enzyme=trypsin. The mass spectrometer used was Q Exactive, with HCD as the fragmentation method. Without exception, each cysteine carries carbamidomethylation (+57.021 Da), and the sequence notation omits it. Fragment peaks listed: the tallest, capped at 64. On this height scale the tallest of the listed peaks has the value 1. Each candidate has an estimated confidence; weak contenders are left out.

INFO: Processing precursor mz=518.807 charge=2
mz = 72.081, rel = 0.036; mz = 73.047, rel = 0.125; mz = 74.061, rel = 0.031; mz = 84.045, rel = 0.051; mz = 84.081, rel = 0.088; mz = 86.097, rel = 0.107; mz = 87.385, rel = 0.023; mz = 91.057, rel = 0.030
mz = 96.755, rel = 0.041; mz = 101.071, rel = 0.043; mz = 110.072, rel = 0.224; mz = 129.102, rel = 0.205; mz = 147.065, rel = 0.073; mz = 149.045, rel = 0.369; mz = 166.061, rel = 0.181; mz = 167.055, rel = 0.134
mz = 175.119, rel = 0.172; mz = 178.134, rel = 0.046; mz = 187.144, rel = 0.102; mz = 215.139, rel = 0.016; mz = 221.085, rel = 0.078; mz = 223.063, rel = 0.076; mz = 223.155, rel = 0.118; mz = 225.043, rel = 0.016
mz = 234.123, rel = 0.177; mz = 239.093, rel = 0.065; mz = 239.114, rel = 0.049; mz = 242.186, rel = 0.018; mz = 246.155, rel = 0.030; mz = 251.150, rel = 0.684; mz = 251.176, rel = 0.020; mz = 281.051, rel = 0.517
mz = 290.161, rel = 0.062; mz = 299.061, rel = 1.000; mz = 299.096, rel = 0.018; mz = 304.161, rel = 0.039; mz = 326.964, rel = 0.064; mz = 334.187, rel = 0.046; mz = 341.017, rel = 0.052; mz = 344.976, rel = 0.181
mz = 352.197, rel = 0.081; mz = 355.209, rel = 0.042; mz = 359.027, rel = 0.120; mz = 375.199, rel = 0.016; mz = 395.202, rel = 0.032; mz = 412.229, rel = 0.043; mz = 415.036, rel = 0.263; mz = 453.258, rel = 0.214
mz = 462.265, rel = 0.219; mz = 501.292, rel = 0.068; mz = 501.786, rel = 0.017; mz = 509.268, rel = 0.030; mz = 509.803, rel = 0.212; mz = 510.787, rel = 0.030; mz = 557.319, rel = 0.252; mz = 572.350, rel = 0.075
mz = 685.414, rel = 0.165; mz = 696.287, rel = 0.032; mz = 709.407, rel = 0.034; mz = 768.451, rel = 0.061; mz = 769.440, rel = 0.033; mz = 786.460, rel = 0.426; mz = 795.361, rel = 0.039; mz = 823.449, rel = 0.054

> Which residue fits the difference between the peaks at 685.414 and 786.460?
The peaks are 101.046 apart, matching threonine (T) with residue mass 101.048.

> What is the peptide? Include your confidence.
LHTKPWVR
Conf.: 0.99

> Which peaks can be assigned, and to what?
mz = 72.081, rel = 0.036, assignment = imm. V; mz = 73.047, rel = 0.125, assignment = unknown; mz = 74.061, rel = 0.031, assignment = imm. T; mz = 84.045, rel = 0.051, assignment = unknown; mz = 84.081, rel = 0.088, assignment = imm. K-NH3; mz = 86.097, rel = 0.107, assignment = imm. L/I; mz = 87.385, rel = 0.023, assignment = unknown; mz = 91.057, rel = 0.030, assignment = unknown
mz = 96.755, rel = 0.041, assignment = unknown; mz = 101.071, rel = 0.043, assignment = unknown; mz = 110.072, rel = 0.224, assignment = imm. H; mz = 129.102, rel = 0.205, assignment = unknown; mz = 147.065, rel = 0.073, assignment = unknown; mz = 149.045, rel = 0.369, assignment = unknown; mz = 166.061, rel = 0.181, assignment = unknown; mz = 167.055, rel = 0.134, assignment = unknown
mz = 175.119, rel = 0.172, assignment = y1; mz = 178.134, rel = 0.046, assignment = unknown; mz = 187.144, rel = 0.102, assignment = unknown; mz = 215.139, rel = 0.016, assignment = unknown; mz = 221.085, rel = 0.078, assignment = unknown; mz = 223.063, rel = 0.076, assignment = unknown; mz = 223.155, rel = 0.118, assignment = a2; mz = 225.043, rel = 0.016, assignment = unknown
mz = 234.123, rel = 0.177, assignment = unknown; mz = 239.093, rel = 0.065, assignment = unknown; mz = 239.114, rel = 0.049, assignment = unknown; mz = 242.186, rel = 0.018, assignment = unknown; mz = 246.155, rel = 0.030, assignment = unknown; mz = 251.150, rel = 0.684, assignment = b2; mz = 251.176, rel = 0.020, assignment = unknown; mz = 281.051, rel = 0.517, assignment = unknown
mz = 290.161, rel = 0.062, assignment = unknown; mz = 299.061, rel = 1.000, assignment = unknown; mz = 299.096, rel = 0.018, assignment = unknown; mz = 304.161, rel = 0.039, assignment = unknown; mz = 326.964, rel = 0.064, assignment = unknown; mz = 334.187, rel = 0.046, assignment = b3-H2O; mz = 341.017, rel = 0.052, assignment = unknown; mz = 344.976, rel = 0.181, assignment = unknown
mz = 352.197, rel = 0.081, assignment = b3; mz = 355.209, rel = 0.042, assignment = unknown; mz = 359.027, rel = 0.120, assignment = unknown; mz = 375.199, rel = 0.016, assignment = unknown; mz = 395.202, rel = 0.032, assignment = unknown; mz = 412.229, rel = 0.043, assignment = unknown; mz = 415.036, rel = 0.263, assignment = unknown; mz = 453.258, rel = 0.214, assignment = y7-H2O(2+)
mz = 462.265, rel = 0.219, assignment = y7(2+); mz = 501.292, rel = 0.068, assignment = unknown; mz = 501.786, rel = 0.017, assignment = unknown; mz = 509.268, rel = 0.030, assignment = unknown; mz = 509.803, rel = 0.212, assignment = p-H2O(2+); mz = 510.787, rel = 0.030, assignment = unknown; mz = 557.319, rel = 0.252, assignment = y4; mz = 572.350, rel = 0.075, assignment = unknown
mz = 685.414, rel = 0.165, assignment = y5; mz = 696.287, rel = 0.032, assignment = unknown; mz = 709.407, rel = 0.034, assignment = unknown; mz = 768.451, rel = 0.061, assignment = y6-H2O; mz = 769.440, rel = 0.033, assignment = y6-NH3; mz = 786.460, rel = 0.426, assignment = y6; mz = 795.361, rel = 0.039, assignment = unknown; mz = 823.449, rel = 0.054, assignment = unknown